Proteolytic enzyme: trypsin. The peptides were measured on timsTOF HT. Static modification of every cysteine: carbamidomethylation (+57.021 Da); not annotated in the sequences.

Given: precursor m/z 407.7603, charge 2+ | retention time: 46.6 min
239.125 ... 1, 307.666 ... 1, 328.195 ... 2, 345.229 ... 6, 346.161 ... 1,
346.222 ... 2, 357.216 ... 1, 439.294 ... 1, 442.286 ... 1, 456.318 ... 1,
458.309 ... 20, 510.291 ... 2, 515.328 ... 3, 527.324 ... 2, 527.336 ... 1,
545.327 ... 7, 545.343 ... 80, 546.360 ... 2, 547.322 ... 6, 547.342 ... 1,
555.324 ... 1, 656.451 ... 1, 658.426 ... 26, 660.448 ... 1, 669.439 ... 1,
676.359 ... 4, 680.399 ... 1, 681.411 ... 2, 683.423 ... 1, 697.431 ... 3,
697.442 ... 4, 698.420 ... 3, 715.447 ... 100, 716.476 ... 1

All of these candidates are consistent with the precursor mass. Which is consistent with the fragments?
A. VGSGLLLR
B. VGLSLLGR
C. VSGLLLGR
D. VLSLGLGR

B, peptide VGLSLLGR. Matching the b and y ions to the spectrum gives 3 for A, 6 for B, 4 for C and 3 for D.

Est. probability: 0.99
Marked peaks: 328.195 -> y3-NH3, 345.229 -> y3, 357.216 -> b4, 458.309 -> y4, 527.336 -> y5-H2O, 545.343 -> y5, 658.426 -> y6, 697.431 -> y7-H2O, 698.420 -> y7-NH3, 715.447 -> y7